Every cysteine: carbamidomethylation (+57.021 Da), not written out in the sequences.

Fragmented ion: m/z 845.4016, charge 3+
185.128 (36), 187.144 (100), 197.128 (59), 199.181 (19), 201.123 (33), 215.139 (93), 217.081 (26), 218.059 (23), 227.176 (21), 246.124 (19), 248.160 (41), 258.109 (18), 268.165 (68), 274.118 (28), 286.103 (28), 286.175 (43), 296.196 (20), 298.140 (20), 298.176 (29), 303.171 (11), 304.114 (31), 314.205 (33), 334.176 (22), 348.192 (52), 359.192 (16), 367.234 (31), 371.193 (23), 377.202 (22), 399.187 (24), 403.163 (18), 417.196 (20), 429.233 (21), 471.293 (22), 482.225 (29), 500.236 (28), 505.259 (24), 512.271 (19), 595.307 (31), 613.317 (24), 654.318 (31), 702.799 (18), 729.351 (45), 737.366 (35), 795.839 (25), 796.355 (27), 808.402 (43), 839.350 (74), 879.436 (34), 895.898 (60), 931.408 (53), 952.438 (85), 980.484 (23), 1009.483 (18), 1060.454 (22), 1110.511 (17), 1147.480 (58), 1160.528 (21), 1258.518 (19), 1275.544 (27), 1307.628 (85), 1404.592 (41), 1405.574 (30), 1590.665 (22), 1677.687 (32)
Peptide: LTTDSILLSWEQSESDSHQETK (very strong, 99%)
Modifications: none; Backbone bonds with an ion: 14 of 21; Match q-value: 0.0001; From protein: Myosin light chain kinase, smooth muscle (TRIADDRAFT_22755, B3RRX3); Location: 127-148; Observed mass: 2533.183 Da; Order not fixed by the main ion series: L1-T2, T3-I6, S15-D16, S17-H18, T21-K22
Peak assignments:
185.128 36 n/a
187.144 100 a2
197.128 59 b2-H2O
199.181 19 int. IL-CO
201.123 33 int. SI
215.139 93 b2
217.081 26 int. TD
218.059 23 n/a
227.176 21 int. IL
246.124 19 int. SW-CO
248.160 41 y2
258.109 18 int. EQ
268.165 68 n/a
274.118 28 int. SW
286.103 28 int. TDS-H2O
286.175 43 n/a
296.196 20 int. SIL-H2O
298.140 20 n/a
298.176 29 b3-H2O
303.171 11 n/a
304.114 31 int. TDS
314.205 33 int. SIL
334.176 22 n/a
348.192 52 n/a
359.192 16 y3-H2O
367.234 31 n/a
371.193 23 n/a
377.202 22 y3
399.187 24 n/a
403.163 18 int. SWE
417.196 20 int. TDSI
429.233 21 int. DSIL
471.293 22 n/a
482.225 29 n/a
500.236 28 b5-H2O
505.259 24 y4
512.271 19 n/a
595.307 31 n/a
613.317 24 b6-H2O
654.318 31 n/a
702.799 18 y12 2+
729.351 45 y6
737.366 35 n/a
795.839 25 y13 2+
796.355 27 n/a
808.402 43 n/a
839.350 74 y14 2+
879.436 34 n/a
895.898 60 y15 2+
931.408 53 y8
952.438 85 y16 2+
980.484 23 n/a
1009.483 18 n/a
1060.454 22 y9
1110.511 17 n/a
1147.480 58 y10
1160.528 21 y20 2+
1258.518 19 y11-NH3
1275.544 27 y11
1307.628 85 n/a
1404.592 41 y12
1405.574 30 n/a
1590.665 22 y13
1677.687 32 y14

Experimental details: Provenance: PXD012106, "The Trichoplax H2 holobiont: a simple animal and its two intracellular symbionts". Species: Trichoplax sp. H2. The sample: material: whole animals. Proteolysis: trypsin. The instrument in this experiment was Q Exactive; ions were fragmented by HCD.